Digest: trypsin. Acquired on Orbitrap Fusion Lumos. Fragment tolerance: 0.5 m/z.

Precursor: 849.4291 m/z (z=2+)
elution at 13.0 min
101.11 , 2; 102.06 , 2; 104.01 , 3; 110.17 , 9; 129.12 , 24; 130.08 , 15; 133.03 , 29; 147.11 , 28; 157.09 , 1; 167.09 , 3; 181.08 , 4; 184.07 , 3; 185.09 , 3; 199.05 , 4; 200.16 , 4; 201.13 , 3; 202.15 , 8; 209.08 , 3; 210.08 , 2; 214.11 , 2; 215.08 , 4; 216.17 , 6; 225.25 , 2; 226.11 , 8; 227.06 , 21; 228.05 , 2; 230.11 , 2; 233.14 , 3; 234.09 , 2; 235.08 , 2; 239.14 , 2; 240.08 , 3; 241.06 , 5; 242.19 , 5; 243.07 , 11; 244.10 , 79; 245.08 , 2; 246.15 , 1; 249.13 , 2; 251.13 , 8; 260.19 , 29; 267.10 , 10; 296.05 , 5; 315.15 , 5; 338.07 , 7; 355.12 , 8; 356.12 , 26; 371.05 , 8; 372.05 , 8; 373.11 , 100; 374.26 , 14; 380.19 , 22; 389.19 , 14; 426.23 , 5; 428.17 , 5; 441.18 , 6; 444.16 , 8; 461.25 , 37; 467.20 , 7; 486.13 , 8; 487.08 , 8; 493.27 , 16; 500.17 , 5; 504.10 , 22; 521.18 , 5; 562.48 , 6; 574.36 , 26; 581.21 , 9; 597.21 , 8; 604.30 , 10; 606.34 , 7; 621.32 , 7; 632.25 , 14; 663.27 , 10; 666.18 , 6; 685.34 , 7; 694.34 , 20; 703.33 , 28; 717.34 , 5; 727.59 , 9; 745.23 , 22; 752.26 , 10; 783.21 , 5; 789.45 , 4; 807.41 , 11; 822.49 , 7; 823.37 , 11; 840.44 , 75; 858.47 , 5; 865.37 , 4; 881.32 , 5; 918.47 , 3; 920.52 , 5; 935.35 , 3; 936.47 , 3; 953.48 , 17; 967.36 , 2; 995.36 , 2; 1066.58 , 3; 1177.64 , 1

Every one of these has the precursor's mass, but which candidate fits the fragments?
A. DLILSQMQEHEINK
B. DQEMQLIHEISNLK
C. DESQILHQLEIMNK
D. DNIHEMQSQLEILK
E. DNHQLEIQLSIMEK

Answer: B (DQEMQLIHEISNLK). b and y ions matched to peaks: 3 for A, 18 for B, 5 for C, 5 for D and 3 for E.

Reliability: 99%
Marked peaks:
* 104.01 = imm. M
* 110.17 = imm. H
* 129.12 = y1-H2O+
* 147.11 = y1+
* 216.17 = a2+
* 226.11 = b2-H2O+
* 227.06 = b2-NH3+
* 243.07 = y2-NH3+
* 244.10 = b2+
* 260.19 = y2+
* 355.12 = b3-H2O+
* 356.12 = b3-NH3+
* 373.11 = b3+
* 374.26 = y3+
* 444.16 = y4-NH3+
* 461.25 = y4+
* 486.13 = b4-H2O+
* 504.10 = b4+
* 574.36 = y5+
* 604.30 = a5+
* 632.25 = b5+
* 663.27 = y11++ or b11++
* 685.34 = y6-H2O+
* 703.33 = y6+
* 717.34 = a6+
* 745.23 = b6+
* 822.49 = y7-H2O+
* 823.37 = y7-NH3+
* 858.47 = b7+
* 936.47 = y8-NH3+
* 953.48 = y8+
* 995.36 = b8+
* 1066.58 = y9+
* 1177.64 = y10-NH3+